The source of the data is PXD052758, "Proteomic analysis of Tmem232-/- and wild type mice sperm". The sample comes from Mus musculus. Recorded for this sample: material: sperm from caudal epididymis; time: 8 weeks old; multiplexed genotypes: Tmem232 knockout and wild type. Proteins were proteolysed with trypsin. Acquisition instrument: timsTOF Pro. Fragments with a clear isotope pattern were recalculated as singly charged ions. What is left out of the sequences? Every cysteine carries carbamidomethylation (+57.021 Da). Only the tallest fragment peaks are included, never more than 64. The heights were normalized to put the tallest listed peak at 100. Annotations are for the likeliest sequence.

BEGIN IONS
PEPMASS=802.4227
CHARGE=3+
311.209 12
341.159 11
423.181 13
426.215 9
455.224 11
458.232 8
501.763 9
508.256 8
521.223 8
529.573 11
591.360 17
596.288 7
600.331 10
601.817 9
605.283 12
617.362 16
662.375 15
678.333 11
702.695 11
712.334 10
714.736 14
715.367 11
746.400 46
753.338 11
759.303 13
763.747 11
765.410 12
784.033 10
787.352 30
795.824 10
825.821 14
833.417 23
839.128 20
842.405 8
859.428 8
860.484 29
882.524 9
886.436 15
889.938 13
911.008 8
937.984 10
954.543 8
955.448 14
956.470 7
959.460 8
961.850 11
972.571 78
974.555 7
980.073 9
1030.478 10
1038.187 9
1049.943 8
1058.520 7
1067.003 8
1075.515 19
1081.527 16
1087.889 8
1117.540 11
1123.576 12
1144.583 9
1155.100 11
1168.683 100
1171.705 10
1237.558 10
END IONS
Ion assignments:
600.331 → y5-17
617.362 → y5
746.400 → y6
787.352 → b7
886.436 → b8
954.543 → y8-18
955.448 → b9-18
972.571 → y8
1168.683 → y10
1237.558 → b11
Likeliest peptide: FPQGLEDVSTYPVLIEELLSR
Assignment confidence: 90%
Competing matches: nothing close
Calculated monoisotopic mass: 2404.2526 Da; Explained intensity: 35%; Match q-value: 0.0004; Protein match: Dipeptidase 3 (Dpep3, Q9DA79); Position in protein: 363-383; Protein's organism: Mus musculus; Observed mass: 2404.246 Da; Order not shown by the fragments: F1-D7, S9-Y11, P12-V13, E17-R21